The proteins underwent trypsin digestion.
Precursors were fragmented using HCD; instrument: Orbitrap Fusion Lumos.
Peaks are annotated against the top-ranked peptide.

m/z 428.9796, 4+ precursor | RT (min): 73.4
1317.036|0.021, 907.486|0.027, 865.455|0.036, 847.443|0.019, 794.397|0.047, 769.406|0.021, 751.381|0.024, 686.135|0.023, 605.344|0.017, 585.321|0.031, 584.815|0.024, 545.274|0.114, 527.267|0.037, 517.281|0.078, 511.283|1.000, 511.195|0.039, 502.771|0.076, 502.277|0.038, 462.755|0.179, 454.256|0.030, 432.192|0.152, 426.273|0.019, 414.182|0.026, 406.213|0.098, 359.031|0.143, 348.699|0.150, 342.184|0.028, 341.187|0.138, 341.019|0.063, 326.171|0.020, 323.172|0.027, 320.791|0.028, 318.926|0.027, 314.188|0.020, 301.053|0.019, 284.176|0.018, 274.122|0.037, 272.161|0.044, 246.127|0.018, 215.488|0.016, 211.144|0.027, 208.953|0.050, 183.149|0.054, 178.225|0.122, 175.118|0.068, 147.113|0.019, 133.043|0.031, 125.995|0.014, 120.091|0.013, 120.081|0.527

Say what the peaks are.
120.081 F immonium; 133.043 C(cam) immonium; 175.118 y1; 183.149 PL-CO internal; 211.144 PL internal; 246.127 LC[Carbamidomethyl]-CO internal; 272.161 b3; 274.122 LC[Carbamidomethyl] internal; 284.176 y4(2+); 326.171 PLD internal; 341.187 y8(3+); 348.699 y5(2+); 406.213 y6(2+); 414.182 b4-H2O; 432.192 b4; 462.755 y7(2+); 502.277 y8-H2O(2+); 502.771 y8-NH3(2+); 511.283 y8(2+); 517.281 a5; 527.267 b5-H2O; 545.274 b5; 584.815 y9(2+); 585.321 y9(2+) M+1; 769.406 y12-NH3(2+); 794.397 y6-NH3

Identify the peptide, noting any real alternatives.
  TGLC[Carbamidomethyl]LFPLDEVHRR - confident